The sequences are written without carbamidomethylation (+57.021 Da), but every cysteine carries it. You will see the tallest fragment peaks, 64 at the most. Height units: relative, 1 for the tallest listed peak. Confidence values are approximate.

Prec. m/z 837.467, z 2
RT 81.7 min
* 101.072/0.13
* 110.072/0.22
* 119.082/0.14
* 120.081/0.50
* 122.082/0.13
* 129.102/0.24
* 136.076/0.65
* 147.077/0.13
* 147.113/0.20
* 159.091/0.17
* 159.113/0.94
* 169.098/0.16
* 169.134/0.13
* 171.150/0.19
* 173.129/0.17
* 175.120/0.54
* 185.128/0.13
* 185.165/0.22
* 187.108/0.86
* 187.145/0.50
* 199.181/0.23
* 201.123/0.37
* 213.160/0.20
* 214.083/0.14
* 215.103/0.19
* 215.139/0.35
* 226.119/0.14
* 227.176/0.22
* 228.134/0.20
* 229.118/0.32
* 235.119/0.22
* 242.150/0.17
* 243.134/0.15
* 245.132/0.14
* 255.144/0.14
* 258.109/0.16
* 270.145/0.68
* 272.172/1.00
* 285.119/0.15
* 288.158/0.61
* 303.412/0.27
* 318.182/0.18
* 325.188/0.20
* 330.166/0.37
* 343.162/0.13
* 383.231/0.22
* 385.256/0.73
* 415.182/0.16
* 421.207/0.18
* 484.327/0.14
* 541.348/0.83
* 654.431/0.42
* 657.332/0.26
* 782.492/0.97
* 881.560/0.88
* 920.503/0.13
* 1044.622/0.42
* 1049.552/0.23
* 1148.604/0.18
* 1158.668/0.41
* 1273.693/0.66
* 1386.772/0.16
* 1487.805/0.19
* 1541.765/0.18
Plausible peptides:
#1 SVTLN[+0.9840]NYVQLGVLPR [98%]
Modified residues: deamidation on N5; Theoretical neutral mass: 1672.9148 Da; Backbone bonds with an ion: 13 of 14; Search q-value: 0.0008; From protein: Chymotrypsin-like elastase family member 1 (Cela1, Q91X79); Observed mass: 1672.919 Da; Residues the ladder does not order: S1-V2
Assignments: 175.12 is y1, 272.17 is y2, 385.26 is y3, 484.33 is y4, 541.35 is y5, 654.43 is y6, 782.49 is y7, 881.56 is y8, 1044.62 is y9, 1158.67 is y10, 1273.69 is y11, 1386.77 is y12, 187.11 is b2, 288.16 is b3, 255.14 is y2-NH3, 169.10 is b2-H2O, 270.15 is b3-H2O, 383.23 is b4-H2O, 159.11 is a2, 173.13 is internal VT-CO, 185.17 is internal VL-CO, 187.15 is internal TL-CO, 201.12 is internal VT, 213.16 is internal VL, 215.14 is internal TL, 228.13 is internal VQ, 229.12 is internal LN[+0.9840], 242.15 is internal QL, 330.17 is internal TLN[+0.9840], 343.16 is internal LN[+0.9840]N, 101.07 is immonium Q, 136.08 is immonium Y

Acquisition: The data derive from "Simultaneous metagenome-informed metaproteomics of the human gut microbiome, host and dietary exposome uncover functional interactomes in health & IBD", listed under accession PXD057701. The study's record names Homo sapiens and Mus musculus. Peptides were generated by digestion with trypsin. The spectra were recorded with HCD fragmentation.